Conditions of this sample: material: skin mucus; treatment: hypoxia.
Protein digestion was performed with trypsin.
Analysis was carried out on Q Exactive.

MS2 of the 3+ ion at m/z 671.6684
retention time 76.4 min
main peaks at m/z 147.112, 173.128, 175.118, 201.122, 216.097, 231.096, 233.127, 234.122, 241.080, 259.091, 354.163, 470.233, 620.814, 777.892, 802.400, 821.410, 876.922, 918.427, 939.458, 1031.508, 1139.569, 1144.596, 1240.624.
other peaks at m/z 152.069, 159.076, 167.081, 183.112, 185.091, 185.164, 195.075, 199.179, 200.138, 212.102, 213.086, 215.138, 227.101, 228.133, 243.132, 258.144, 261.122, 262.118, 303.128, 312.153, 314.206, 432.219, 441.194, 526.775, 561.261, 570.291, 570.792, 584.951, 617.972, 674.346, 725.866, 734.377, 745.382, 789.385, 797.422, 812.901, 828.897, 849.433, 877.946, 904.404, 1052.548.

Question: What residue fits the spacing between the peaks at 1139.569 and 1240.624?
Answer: The peaks are 101.055 apart, matching threonine (T) with residue mass 101.048.

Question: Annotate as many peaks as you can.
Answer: 175.118: y1 +R; 432.219: y3 +QE; 561.261: y4 +E; 674.346: y5 +L; 745.382: y6 +A; 802.400: y7 +G; 939.458: y8 +H; 470.233: y8^2; 1052.548: y9 +L; 526.775: y9^2; 1139.569: y10 +S; 570.291: y10^2; 1240.624: y11 +T; 620.814: y11^2; 734.377: y13^2 +QV; 777.892: y14^2 +S; 821.410: y15^2 +S; 877.946: y16^2 +L; 259.091: b2 +EE; 725.866: y13-17^2; 812.901: y15-17^2; 241.080: b2-18; 354.163: b3-18; 441.194: b4-18; 231.096: a2; 173.128: internal LS-28; 183.112: internal LS-18; 200.138: internal QV-28; 201.122: internal LS; 215.138: internal EL-28; 216.097: internal SQ; 228.133: internal QV; 243.132: internal EL; 303.128: internal SSQ; 570.792: y10^2+i

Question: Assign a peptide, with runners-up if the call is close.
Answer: EELSSQVTSLHGALEQER
Reliability: very high
Lower-ranked matches: none

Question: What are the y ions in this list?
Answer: y1, y3, y4, y5, y6, y7, y8, y9, y10, y11, y13, y14, y15 and y16.

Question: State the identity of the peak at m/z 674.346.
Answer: The peak at m/z 674.346 is y5: the last 5 residues (LEQER), charge 1+.

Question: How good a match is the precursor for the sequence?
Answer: The theoretical m/z is 671.6676, which gives an error of +1.1 ppm.